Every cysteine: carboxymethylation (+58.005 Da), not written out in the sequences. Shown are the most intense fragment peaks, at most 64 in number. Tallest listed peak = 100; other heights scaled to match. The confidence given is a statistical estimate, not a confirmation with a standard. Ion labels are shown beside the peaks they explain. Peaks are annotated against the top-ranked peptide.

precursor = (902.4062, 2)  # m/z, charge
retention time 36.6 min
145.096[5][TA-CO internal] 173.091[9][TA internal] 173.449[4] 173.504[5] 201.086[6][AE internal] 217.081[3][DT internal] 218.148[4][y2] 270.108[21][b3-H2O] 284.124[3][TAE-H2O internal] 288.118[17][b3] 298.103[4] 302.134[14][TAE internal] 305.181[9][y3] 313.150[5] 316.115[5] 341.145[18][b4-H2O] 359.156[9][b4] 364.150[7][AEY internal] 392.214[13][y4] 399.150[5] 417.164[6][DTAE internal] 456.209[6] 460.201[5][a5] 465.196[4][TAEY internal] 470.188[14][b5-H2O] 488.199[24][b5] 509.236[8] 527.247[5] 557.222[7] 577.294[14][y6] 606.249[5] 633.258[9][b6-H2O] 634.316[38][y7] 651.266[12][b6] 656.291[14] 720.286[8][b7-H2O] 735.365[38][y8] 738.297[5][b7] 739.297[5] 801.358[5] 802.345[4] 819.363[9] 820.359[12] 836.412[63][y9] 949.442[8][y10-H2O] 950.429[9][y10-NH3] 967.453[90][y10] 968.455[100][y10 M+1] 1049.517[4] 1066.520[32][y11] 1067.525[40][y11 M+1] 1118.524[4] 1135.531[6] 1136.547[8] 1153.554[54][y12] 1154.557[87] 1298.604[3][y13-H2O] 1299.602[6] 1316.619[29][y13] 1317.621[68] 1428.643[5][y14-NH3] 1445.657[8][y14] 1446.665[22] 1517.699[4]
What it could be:
1) ADTAEYSVMTTGGQSSAK | 0.99
Chemical formula: C73H118N20O31S | Theoretical neutral mass: 1802.7993 Da | Error: -0.8 ppm | Explained intensity: 71% | Bonds covered: 13 of 17

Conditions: organism=Sus scrofa. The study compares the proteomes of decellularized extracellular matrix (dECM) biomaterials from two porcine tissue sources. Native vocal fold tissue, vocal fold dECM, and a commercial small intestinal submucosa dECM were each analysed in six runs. The peptides come from proteins digested with trypsin. The instrument in this experiment was Orbitrap Fusion.